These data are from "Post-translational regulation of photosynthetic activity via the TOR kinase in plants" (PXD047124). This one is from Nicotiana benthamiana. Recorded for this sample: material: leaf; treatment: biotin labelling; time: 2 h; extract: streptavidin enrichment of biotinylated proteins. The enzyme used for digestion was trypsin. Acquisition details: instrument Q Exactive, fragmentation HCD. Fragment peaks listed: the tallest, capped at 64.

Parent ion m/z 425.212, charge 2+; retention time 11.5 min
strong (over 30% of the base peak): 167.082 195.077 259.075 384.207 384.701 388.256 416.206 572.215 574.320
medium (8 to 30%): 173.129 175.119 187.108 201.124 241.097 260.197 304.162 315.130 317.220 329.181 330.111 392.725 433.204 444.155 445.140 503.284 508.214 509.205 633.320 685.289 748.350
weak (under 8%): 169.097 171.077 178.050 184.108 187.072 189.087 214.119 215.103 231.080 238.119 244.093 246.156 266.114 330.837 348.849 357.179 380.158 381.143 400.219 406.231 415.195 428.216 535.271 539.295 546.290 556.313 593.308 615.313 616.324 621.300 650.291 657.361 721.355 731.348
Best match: QM[Oxidation]ADAGIK (99%)
PTMs: oxidation on M2 | Explained intensity: 41% | Backbone bonds with an ion: 6 of 7 | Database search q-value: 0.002
Peak annotations: y2 260.197, y3 317.220, y4 388.256, y5 503.284, y6 574.320, y7 721.355, y6-H2O 556.313, y7-CH4SO 657.361, b2-NH3 259.075, b3-NH3 330.111, b4-H2O 444.155, b4-NH3 445.140, b6-H2O 572.215, precursor-H2O²⁺ 416.206, int DAG 244.093, int ADAG 315.130, int DAGI 357.179